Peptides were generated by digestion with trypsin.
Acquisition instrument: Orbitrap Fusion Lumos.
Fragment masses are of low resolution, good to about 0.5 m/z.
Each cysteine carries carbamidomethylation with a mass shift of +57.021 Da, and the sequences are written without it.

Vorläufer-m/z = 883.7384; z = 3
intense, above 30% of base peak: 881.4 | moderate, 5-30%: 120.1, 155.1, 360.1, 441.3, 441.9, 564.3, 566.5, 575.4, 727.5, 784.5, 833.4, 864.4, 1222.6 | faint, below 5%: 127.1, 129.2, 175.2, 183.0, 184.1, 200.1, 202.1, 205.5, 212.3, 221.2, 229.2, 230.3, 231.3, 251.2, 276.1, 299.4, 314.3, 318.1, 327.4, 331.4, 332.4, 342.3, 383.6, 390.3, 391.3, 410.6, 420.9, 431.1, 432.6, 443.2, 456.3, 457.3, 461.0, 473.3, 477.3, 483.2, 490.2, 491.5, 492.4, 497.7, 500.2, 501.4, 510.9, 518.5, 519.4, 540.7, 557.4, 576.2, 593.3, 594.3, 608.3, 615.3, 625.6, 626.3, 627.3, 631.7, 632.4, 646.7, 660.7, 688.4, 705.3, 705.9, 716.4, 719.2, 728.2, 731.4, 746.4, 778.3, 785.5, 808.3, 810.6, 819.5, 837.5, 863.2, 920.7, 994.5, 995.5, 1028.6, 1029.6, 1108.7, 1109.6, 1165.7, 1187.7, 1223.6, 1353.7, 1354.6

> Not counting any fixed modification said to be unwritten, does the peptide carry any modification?
Yes (oxidation on M1).

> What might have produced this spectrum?
M(+15.99)KDQLSNSQTFMGGNIPGYSSTNR (prob. 0.99)

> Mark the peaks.
175.2 (y1+), 390.3 (y3+), 441.3 (y8++), 477.3 (y4+), 519.4 (b4+), 564.3 (y5+), 566.5 (b10-H2O++), 632.4 (b5+), 727.5 (y6+), 784.5 (y7+), 785.5 (y7+ 13C), 881.4 (y8+), 994.5 (y9+), 1108.7 (y10+), 1109.6 (y10+ 13C), 1165.7 (y11+), 1187.7 (y22++), 1353.7 (y13+)

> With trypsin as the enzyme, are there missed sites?
Yes; the enzyme missed 1, after K2.